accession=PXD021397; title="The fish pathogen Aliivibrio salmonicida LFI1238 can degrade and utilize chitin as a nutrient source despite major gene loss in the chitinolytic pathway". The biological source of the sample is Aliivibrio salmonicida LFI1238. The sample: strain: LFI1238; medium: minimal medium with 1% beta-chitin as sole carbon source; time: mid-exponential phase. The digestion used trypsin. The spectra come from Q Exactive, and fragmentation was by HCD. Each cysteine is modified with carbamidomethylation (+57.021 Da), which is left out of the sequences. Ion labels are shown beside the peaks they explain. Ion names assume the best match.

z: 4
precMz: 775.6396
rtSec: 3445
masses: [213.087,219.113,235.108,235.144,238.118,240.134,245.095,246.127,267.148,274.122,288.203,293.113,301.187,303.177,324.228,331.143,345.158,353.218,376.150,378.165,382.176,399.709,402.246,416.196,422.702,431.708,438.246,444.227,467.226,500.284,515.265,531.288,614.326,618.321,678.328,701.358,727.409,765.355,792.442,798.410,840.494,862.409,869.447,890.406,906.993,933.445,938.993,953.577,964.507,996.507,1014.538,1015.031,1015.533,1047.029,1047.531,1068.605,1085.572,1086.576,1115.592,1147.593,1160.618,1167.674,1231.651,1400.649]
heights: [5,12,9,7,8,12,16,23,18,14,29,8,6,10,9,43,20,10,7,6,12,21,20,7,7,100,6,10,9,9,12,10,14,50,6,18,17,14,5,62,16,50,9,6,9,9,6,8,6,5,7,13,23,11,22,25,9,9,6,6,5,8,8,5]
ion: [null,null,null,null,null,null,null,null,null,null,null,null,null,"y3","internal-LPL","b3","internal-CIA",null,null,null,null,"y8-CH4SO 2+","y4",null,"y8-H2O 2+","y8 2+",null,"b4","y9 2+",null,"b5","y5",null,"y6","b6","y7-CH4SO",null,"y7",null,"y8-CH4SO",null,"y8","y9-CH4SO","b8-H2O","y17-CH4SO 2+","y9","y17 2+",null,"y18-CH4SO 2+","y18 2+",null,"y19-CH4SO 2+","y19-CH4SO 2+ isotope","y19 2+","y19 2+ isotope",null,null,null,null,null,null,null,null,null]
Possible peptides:
  AVCIAYETVTDYMGRLPLLAPM(ox)SEVAGR | secure, 99%
Mods: oxidation on M22
Intensity explained: 61%
Cleavages seen: 14 of 27
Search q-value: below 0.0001
Source protein: Alanine dehydrogenase (aladh, B6ENN0)
Location: 112-139
Likely co-fragmented peptide: FAYVDILLNPDIR (2+, m/z 774.93): b2 219.113; y2 288.203; b3 382.176; y4 500.284; y5 614.326; y6 727.409; y7 840.494; y8 953.577; y9 1068.605; y10 1167.674